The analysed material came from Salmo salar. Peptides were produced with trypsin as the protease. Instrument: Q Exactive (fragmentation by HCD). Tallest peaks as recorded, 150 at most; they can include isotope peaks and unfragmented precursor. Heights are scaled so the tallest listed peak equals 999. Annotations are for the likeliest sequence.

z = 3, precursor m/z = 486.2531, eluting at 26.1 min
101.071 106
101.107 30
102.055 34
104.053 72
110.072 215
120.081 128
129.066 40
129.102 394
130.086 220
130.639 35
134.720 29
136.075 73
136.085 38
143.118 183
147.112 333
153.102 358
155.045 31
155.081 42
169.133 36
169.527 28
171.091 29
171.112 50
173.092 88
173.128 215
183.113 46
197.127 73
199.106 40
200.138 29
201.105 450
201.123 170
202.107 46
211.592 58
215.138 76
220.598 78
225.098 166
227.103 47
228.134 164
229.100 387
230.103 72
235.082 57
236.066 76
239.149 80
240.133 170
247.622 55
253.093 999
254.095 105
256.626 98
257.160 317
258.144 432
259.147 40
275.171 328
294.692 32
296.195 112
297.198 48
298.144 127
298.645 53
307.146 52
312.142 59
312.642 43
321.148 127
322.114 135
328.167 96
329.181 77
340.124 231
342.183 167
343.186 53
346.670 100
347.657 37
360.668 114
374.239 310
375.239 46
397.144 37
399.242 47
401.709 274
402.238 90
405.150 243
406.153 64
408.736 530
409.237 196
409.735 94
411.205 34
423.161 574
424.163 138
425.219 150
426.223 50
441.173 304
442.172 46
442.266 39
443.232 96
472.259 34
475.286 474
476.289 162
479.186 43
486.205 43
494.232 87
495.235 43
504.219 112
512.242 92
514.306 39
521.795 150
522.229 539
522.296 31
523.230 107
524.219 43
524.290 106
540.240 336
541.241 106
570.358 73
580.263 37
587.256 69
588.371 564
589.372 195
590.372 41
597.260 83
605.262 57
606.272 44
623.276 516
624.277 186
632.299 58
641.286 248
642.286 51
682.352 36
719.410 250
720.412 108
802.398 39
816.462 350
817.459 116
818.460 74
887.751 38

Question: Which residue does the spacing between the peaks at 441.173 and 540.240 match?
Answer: The separation is 99.067, consistent with valine (V) at residue mass 99.068.

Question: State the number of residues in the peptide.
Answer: 13 residues.

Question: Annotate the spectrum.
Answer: 147.112 y1 | 275.171 y2 | 374.239 y3 | 475.286 y4 | 588.371 y5 | 294.692 y5(2+) | 719.410 y6 | 816.462 y7 | 408.736 y7(2+) | 253.093 b2 | 340.124 b3 | 441.173 b4 | 540.240 b5 | 641.286 b6 | 321.148 b6(2+) | 129.102 y1-H2O | 130.086 y1-NH3 | 257.160 y2-H2O | 258.144 y2-NH3 | 570.358 y5-H2O | 235.082 b2-H2O | 322.114 b3-H2O | 423.161 b4-H2O | 522.229 b5-H2O | 623.276 b6-H2O | 312.142 b6-H2O(2+) | 360.668 b7-H2O(2+) | 225.098 a2 | 512.242 a5 | 171.112 TP-CO internal | 173.128 TV-CO internal | 183.113 TV-H2O internal | 197.127 LT-H2O internal | 199.106 TP internal | 200.138 VQ-CO internal | 201.105 PM-CO internal | 201.123 TV internal | 215.138 LT internal | 228.134 VQ internal | 229.100 PM internal | 329.181 TVQ internal | 342.183 PML internal | 442.266 LTVQ internal | 443.232 TPML internal | 101.071 imm. Q | 101.107 imm. K | 104.053 imm. M | 110.072 imm. H | 202.107 PM-CO internal+i | 230.103 PM internal+i | 254.095 b2+i | 259.147 y2-NH3+i | 312.642 b6-H2O(2+)+i | 343.186 PML internal+i | 375.239 y3+i | 409.237 y7(2+)+i | 409.735 y7(2+)+2i | 424.163 b4-H2O+i | 442.172 b4+i | 476.289 y4+i | 523.230 b5-H2O+i | 541.241 b5+i | 589.372 y5+i | 590.372 y5+2i | 624.277 b6-H2O+i | 642.286 b6+i | 720.412 y6+i | 817.459 y7+i | 818.460 y7+2i

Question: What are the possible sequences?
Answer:
#1 DHSTVTPMLTVQK	0.99

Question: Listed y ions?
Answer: y1, y2, y3, y4, y5, y6 and y7.

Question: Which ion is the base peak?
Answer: m/z 253.093 = b2; the first 2 residues (DH), charge 1+.

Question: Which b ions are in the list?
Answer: b2, b3, b4, b5 and b6.

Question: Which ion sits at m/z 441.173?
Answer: The peak at m/z 441.173 belongs to b4, i.e. the first 4 residues (DHST), charge 1+.